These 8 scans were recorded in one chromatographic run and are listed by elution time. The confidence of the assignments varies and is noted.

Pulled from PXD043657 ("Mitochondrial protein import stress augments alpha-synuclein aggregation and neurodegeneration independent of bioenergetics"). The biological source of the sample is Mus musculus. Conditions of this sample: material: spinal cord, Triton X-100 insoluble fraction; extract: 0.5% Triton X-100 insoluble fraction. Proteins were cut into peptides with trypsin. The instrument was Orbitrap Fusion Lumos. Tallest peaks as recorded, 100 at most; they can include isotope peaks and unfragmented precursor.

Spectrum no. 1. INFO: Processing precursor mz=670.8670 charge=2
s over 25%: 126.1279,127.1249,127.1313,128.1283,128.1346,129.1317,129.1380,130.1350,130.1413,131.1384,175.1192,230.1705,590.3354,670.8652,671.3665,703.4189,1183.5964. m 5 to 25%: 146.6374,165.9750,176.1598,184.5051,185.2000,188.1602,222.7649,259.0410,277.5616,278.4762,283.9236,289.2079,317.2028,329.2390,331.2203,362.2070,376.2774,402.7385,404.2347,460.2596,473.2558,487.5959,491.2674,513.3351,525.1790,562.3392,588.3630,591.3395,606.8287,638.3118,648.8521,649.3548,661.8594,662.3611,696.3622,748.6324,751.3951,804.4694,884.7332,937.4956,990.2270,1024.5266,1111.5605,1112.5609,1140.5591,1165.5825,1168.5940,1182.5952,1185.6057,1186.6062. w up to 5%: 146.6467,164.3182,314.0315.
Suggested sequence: (tmt)-SSSVITSSSTR
How sure: very strong, 99%
Runners-up: none in contention
Chemical formula: C51[13C]4H98N15[15N]O22
Precursor error: +3.6 ppm
Intensity explained: 75%
Identified fragments:
- reporter, 129.1317
- prec 2+, 670.8652
- tag ion, 230.1705
- reporter, 130.1350
- reporter, 127.1249
- reporter, 130.1413
- b4, 590.3354
- prec 2+ isotope, 671.3665
- reporter, 131.1384
- reporter, 126.1279
- reporter, 129.1380
- reporter, 127.1313
- reporter, 128.1283
- reporter, 128.1346
- y1, 175.1192
- b5, 703.4189
- b3, 491.2674
- prec-H2O 2+, 661.8594
- a4, 562.3392
- y7, 751.3951
- b1, 317.2028
- b4 isotope, 591.3395
- prec-H2O 2+ isotope, 662.3611
- y9, 937.4956
- a1, 289.2079
- y6, 638.3118
- b2, 404.2347
- y10, 1024.5266
- b6, 804.4694
- b3-H2O, 473.2558

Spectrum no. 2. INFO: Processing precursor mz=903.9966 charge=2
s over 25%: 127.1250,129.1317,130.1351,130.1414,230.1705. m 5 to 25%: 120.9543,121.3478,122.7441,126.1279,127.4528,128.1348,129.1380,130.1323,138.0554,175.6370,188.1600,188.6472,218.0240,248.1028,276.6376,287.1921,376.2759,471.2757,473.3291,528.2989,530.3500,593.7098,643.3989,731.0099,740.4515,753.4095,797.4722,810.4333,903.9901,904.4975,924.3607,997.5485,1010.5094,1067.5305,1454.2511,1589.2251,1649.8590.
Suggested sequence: (tmt)-GPSGPQGP(ox)SGPP(ox)GPK(tmt)
How sure: moderate, 75%
Runners-up: none in contention
Identified fragments:
- reporter, 127.1250
- reporter, 130.1351
- reporter, 130.1414
- tag ion, 230.1705
- reporter, 129.1317
- y5, 740.4515
- y4, 643.3989
- prec 2+, 903.9901
- y2, 473.3291
- y6, 797.4722
- reporter, 128.1348
- reporter, 129.1380
- reporter, 126.1279
- b9, 1010.5094
- b6, 753.4095
- b4, 528.2989
- prec 2+ isotope, 904.4975
- b7, 810.4333
- b10, 1067.5305
- b1, 287.1921
- y3, 530.3500
- b3, 471.2757
- y8, 997.5485
- y1, 376.2759
- reporter, 130.1323

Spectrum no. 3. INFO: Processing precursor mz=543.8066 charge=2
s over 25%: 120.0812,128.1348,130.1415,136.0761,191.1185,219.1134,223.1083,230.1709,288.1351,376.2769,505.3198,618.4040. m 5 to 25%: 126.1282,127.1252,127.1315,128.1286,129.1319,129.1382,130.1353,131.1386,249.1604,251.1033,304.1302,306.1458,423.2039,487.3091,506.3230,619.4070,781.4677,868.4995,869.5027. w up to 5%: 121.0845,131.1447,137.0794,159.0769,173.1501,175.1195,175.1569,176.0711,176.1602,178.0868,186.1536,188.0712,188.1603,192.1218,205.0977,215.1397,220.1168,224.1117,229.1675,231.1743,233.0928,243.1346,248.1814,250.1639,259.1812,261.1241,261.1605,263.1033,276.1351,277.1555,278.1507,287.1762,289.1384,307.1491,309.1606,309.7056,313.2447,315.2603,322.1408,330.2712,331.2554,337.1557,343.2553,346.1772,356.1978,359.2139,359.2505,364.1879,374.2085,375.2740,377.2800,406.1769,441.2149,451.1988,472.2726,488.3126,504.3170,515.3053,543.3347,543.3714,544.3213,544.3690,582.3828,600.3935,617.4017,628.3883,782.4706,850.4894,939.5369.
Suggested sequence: FASYIEK(tmt)
How sure: very strong, 99%
Runners-up: none in contention
Chemical formula: C49[13C]4H80N9[15N]O14
Precursor error: +2.4 ppm
Intensity explained: 93%
Identified fragments:
- y2, 505.3198
- immonium F, 120.0812
- y3, 618.4040
- y1, 376.2769
- int(SY-CO), 223.1083
- a2, 191.1185
- b2, 219.1134
- immonium Y, 136.0761
- reporter, 130.1415
- tag ion, 230.1709
- reporter, 128.1348
- b3-H2O, 288.1351
- reporter, 128.1286
- y5, 868.4995
- b3, 306.1458
- reporter, 126.1282
- reporter, 127.1315
- reporter, 129.1382
- y4, 781.4677
- y2 isotope, 506.3230
- y2-H2O, 487.3091
- int(SY), 251.1033
- y3 isotope, 619.4070
- reporter, 131.1386
- reporter, 127.1252
- reporter, 130.1353
- int(YI-CO), 249.1604
- reporter, 129.1319
- int(ASY-H2O), 304.1302
- y5 isotope, 869.5027
- y1 isotope, 377.2800
- immonium F isotope, 121.0845
- int(AS), 159.0769
- y4 isotope, 782.4706
- b2 isotope, 220.1168
- int(SY-CO) isotope, 224.1117
- a2 isotope, 192.1218
- b3-H2O isotope, 289.1384
- int(IE-CO), 215.1397
- y6, 939.5369
- y2-H2O isotope, 488.3126
- int(SYI), 364.1879
- int(YI), 277.1555
- int(IE), 243.1346
- int(SYI-H2O), 346.1772
- immonium Y isotope, 137.0794
- b4-H2O, 451.1988
- int(ASY), 322.1408
- y5-H2O, 850.4894
- b3 isotope, 307.1491
- tag ion isotope, 231.1743
- int(SY-H2O), 233.0928
- y3-H2O, 600.3935
- a3, 278.1507
- y1-NH3, 359.2505
- int(YI-CO) isotope, 250.1639
- reporter, 131.1447

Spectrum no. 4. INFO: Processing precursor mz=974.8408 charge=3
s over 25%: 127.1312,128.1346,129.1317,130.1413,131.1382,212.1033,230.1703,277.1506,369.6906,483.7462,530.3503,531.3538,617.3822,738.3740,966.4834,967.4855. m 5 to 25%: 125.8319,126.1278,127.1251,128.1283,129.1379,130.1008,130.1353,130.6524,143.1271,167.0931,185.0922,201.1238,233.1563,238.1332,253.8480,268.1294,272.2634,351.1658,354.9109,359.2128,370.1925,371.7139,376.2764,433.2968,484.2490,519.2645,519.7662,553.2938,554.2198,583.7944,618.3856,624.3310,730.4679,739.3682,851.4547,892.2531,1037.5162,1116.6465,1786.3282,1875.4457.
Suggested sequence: (tmt)-EH(cam)ANIDAQSGSQAPNPSTTISPGK(tmt)
How sure: moderate, 75%
Runners-up: none in contention
Identified fragments:
- y3, 530.3503
- y4, 617.3822
- b4 2+, 369.6906
- b6 2+, 483.7462
- b6, 966.4834
- tag ion, 230.1703
- reporter, 129.1317
- b4, 738.3740
- int(PN), 212.1033
- reporter, 128.1346
- reporter, 127.1312
- reporter, 131.1382
- y3 isotope, 531.3538
- reporter, 130.1413
- b6 isotope, 967.4855
- b2 2+, 277.1506
- y5, 730.4679
- y4 isotope, 618.3856
- b6 2+ isotope, 484.2490
- reporter, 126.1278
- b3, 624.3310
- b7 2+ isotope, 519.7662
- reporter, 129.1379
- reporter, 130.1353
- reporter, 128.1283
- reporter, 127.1251
- b7, 1037.5162
- y2, 433.2968
- b7 2+, 519.2645
- b1, 359.2128
- b2, 553.2938
- b4 2+ isotope, 370.1925
- b5, 851.4547
- y9, 1116.6465
- y1, 376.2764
- int(IS), 201.1238
- int(PS), 185.0922

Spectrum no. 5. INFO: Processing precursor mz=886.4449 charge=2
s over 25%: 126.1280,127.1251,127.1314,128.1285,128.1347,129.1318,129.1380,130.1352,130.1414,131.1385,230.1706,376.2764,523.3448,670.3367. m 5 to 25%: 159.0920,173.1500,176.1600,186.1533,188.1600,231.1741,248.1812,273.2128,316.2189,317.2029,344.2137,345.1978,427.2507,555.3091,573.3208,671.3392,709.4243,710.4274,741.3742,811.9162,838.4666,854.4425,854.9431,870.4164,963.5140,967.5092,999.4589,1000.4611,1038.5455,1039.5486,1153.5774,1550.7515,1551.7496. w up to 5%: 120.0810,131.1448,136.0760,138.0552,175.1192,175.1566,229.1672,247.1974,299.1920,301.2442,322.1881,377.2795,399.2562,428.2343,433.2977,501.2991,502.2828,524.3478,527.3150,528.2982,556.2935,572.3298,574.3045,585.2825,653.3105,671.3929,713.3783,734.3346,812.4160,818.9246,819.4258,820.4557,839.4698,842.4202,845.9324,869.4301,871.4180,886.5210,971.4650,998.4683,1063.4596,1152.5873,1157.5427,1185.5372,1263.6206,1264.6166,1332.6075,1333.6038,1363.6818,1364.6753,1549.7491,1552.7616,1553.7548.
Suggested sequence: (tmt)-NM(ox)QN(deam)AEEWFK(tmt)
How sure: moderate, 80%
Runners-up: (tmt)-N(deam)M(ox)QNAEEWFK(tmt) (very weak, 15%)
Identified fragments for the first candidate:
- tag ion, 230.1706
- reporter, 130.1352
- reporter, 127.1314
- reporter, 130.1414
- reporter, 128.1347
- reporter, 129.1318
- reporter, 129.1380
- reporter, 131.1385
- reporter, 127.1251
- reporter, 128.1285
- reporter, 126.1280
- y1, 376.2764
- b4-CH4SO, 670.3367
- y2, 523.3448
- b1, 344.2137
- a1, 316.2189
- y3, 709.4243
- b7-CH4SO, 999.4589
- prec-CH4SO 2+, 854.4425
- y6, 1038.5455
- b6-CH4SO, 870.4164
- y4, 838.4666
- prec-CH4SO 2+ isotope, 854.9431
- b2-CH4SO, 427.2507
- immonium W, 159.0920
- b3-CH4SO, 555.3091
- b5-CH4SO, 741.3742
- y6 isotope, 1039.5486
- tag ion isotope, 231.1741
- y5, 967.5092
- y7, 1153.5774
- b4-CH4SO isotope, 671.3392
- b7-CH4SO isotope, 1000.4611
- y3 isotope, 710.4274
- b8-CH4SO, 1185.5372
- immonium F, 120.0810
- y2 isotope, 524.3478
- b4, 734.3346
- y1 isotope, 377.2795
- b6-CH4SO isotope, 871.4180
- y8-NH3, 1264.6166
- reporter, 131.1448
- y8-H2O, 1263.6206
- y9-CH4SO, 1364.6753
- b9-CH4SO, 1332.6075
- b7, 1063.4596
- y4-H2O, 820.4557
- y4 isotope, 839.4698
- b9-CH4SO isotope, 1333.6038

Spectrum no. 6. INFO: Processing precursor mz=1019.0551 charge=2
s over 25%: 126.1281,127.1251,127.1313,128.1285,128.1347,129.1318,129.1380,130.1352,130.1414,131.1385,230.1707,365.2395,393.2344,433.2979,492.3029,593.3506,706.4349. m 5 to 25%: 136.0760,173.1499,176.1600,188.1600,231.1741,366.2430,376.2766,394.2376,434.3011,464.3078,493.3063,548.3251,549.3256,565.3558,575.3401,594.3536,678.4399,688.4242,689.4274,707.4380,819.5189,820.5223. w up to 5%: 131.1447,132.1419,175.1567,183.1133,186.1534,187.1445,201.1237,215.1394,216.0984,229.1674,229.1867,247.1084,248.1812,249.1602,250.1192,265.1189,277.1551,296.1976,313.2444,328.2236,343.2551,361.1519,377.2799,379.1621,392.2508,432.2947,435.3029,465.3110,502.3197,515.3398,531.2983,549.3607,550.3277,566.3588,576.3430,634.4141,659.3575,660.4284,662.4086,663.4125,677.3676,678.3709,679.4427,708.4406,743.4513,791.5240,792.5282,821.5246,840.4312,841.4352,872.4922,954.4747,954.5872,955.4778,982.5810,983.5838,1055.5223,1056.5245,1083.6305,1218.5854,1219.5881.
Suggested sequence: (tmt)-YVTLIYTNYEN(deam)GK(tmt)
How sure: very strong, 99%
Runners-up: none in contention
Chemical formula: C89[13C]8H147N17[15N]2O28
Precursor error: +4.1 ppm
Intensity explained: 95%
Identified fragments:
- tag ion, 230.1707
- y2, 433.2979
- b1, 393.2344
- reporter, 128.1347
- b3, 593.3506
- reporter, 129.1318
- reporter, 129.1380
- reporter, 127.1251
- reporter, 130.1352
- reporter, 131.1385
- reporter, 130.1414
- reporter, 127.1313
- reporter, 128.1285
- b4, 706.4349
- b2, 492.3029
- reporter, 126.1281
- a1, 365.2395
- y3, 548.3251
- b5, 819.5189
- y2 isotope, 434.3011
- b3 isotope, 594.3536
- b4 isotope, 707.4380
- y3 isotope, 549.3256
- b1 isotope, 394.2376
- b3-H2O, 575.3401
- b4-H2O, 688.4242
- a2, 464.3078
- y1, 376.2766
- b5 isotope, 820.5223
- a4, 678.4399
- b2 isotope, 493.3063
- tag ion isotope, 231.1741
- immonium Y, 136.0760
- a3, 565.3558
- a1 isotope, 366.2430
- b4-H2O isotope, 689.4274
- y4, 677.3676
- b6, 982.5810
- y5, 840.4312
- b3-H2O isotope, 576.3430
- a4 isotope, 679.4427
- y3 2nd isotope, 550.3277
- int(TL), 215.1394
- y6, 954.4747
- a5, 791.5240
- y4-H2O, 659.3575
- b6 isotope, 983.5838
- y3-NH3, 531.2983
- a2 isotope, 465.3110
- y8, 1218.5854
- y7, 1055.5223
- int(TN), 216.0984
- b4 2nd isotope, 708.4406
- y1 isotope, 377.2799
- int(TL-CO), 187.1445
- int(YTN), 379.1621
- reporter, 131.1447
- y7 isotope, 1056.5245
- y4 isotope, 678.3709
- y6 isotope, 955.4778
- y5 isotope, 841.4352
- b5 2nd isotope, 821.5246
- int(YT), 265.1189
- int(IY), 277.1551
- int(VT-H2O), 183.1133
- y8 isotope, 1219.5881
- int(IY-CO), 249.1602
- int(YTN-H2O), 361.1519
- int(VT), 201.1237
- a3 isotope, 566.3588
- a5 isotope, 792.5282
- y2 2nd isotope, 435.3029
- b7, 1083.6305
- reporter isotope, 132.1419
- int(YT-H2O), 247.1084
- a6, 954.5872
- int(TLI), 328.2236

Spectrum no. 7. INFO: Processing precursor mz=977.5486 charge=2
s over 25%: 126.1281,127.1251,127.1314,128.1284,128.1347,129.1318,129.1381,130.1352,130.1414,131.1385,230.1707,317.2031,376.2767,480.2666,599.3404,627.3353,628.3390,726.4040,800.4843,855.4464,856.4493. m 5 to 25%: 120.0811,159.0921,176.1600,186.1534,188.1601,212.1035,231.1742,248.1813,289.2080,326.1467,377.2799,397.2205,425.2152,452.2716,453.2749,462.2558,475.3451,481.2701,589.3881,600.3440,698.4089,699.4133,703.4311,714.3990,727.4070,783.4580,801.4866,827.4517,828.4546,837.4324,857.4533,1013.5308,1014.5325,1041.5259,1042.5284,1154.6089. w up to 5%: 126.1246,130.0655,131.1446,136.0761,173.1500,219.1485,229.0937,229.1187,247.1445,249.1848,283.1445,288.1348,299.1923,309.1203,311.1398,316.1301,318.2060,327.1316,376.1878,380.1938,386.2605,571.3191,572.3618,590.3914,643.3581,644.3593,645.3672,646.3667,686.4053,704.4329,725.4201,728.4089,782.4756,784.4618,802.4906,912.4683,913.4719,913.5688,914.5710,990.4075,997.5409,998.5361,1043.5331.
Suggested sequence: (tmt)-SYFVEWIPNNVK(tmt)
How sure: very strong, 99%
Runners-up: none in contention
Chemical formula: C88[13C]8H142N18[15N]2O23
Precursor error: +3.1 ppm
Intensity explained: 93%
Identified fragments:
- tag ion, 230.1707
- b5, 855.4464
- reporter, 128.1347
- b3, 627.3353
- reporter, 130.1414
- reporter, 127.1314
- reporter, 130.1352
- y5, 800.4843
- reporter, 131.1385
- reporter, 129.1381
- reporter, 128.1284
- reporter, 127.1251
- b2, 480.2666
- reporter, 129.1318
- reporter, 126.1281
- y1, 376.2767
- b1, 317.2031
- b5 isotope, 856.4493
- b4, 726.4040
- a3, 599.3404
- b3 isotope, 628.3390
- a2, 452.2716
- b6, 1041.5259
- int(PNN), 326.1467
- y5 isotope, 801.4866
- a6, 1013.5308
- a5, 827.4517
- b4 isotope, 727.4070
- a1, 289.2080
- b6 isotope, 1042.5284
- y3, 589.3881
- a4, 698.4089
- y2, 475.3451
- immonium W, 159.0921
- int(PN), 212.1035
- a3 isotope, 600.3440
- immonium F, 120.0811
- y5-NH3, 783.4580
- b2 isotope, 481.2701
- a6 isotope, 1014.5325
- y1 isotope, 377.2799
- tag ion isotope, 231.1742
- int(PNNV), 425.2152
- a2 isotope, 453.2749
- b7, 1154.6089
- b5 2nd isotope, 857.4533
- a4 isotope, 699.4133
- b2-H2O, 462.2558
- a5 isotope, 828.4546
- y4, 703.4311
- b5-H2O, 837.4324
- int(YF), 311.1398
- immonium Y, 136.0761
- int(FVE), 376.1878
- y3 isotope, 590.3914
- y4 isotope, 704.4329
- int(FV), 247.1445
- y5 2nd isotope, 802.4906
- reporter, 131.1446
- y5-NH3 isotope, 784.4618
- y6, 913.5688
- b6 2nd isotope, 1043.5331
- int(VE), 229.1187
- int(EW-CO), 288.1348
- b1 isotope, 318.2060
- int(FV-CO), 219.1485
- int(YF-CO), 283.1445
- y4-NH3, 686.4053
- int(EW), 316.1301
- b4 2nd isotope, 728.4089
- int(NN), 229.0937
- reporter, 126.1246
- y6 isotope, 914.5710
- y3-NH3, 572.3618

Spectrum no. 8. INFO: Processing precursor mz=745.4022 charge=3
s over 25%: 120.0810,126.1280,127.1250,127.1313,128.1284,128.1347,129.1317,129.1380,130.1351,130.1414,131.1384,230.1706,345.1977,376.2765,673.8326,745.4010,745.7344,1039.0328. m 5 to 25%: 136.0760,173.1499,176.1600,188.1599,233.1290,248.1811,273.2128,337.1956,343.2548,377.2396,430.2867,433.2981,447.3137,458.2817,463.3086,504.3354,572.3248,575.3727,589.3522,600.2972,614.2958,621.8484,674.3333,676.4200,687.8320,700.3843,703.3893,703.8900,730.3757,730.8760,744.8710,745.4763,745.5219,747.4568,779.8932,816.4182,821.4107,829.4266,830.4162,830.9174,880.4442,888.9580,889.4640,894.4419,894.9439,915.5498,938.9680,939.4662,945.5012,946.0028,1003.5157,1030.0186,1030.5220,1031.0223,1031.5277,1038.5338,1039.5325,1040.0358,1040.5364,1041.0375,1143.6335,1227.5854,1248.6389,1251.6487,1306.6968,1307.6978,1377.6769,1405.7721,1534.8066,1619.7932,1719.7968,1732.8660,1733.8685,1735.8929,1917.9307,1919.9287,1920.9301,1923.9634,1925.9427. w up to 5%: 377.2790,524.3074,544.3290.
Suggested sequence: none found